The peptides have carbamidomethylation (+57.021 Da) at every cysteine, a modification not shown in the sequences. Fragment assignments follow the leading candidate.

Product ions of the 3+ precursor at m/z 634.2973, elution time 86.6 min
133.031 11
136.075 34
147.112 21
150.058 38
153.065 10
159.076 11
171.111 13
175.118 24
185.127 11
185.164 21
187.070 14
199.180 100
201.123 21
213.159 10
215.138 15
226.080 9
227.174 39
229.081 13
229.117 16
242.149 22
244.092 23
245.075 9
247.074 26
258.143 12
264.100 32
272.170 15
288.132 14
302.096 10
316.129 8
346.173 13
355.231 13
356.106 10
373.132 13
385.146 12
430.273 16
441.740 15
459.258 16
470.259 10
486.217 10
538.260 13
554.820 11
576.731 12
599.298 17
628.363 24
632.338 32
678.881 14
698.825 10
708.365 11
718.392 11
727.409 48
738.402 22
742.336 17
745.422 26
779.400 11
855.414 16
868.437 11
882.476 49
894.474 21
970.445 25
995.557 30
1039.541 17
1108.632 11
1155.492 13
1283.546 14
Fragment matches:
  150.058 y1
  199.180 a2
  227.174 b2
  247.074 y2-NH3
  264.100 y2
  355.231 b3
  373.132 QDE internal
  470.259 b4
  486.217 LQDE internal
  599.298 b5
  698.825 b12++
Candidates, best first: {"LLQDEMEATLHDLQNM": "fairly confident, 90%"}
Mods: none; Calculated monoisotopic mass: 1899.8706 Da; Precursor mass error: -0.3 ppm; Share of listed intensity explained: 25%; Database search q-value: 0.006; Observed mass: 1899.870 Da

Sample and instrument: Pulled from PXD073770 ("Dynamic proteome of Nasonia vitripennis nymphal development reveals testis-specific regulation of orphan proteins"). The biological source of the sample is Nasonia vitripennis. Protease for the digest: trypsin. Run on Q Exactive HF.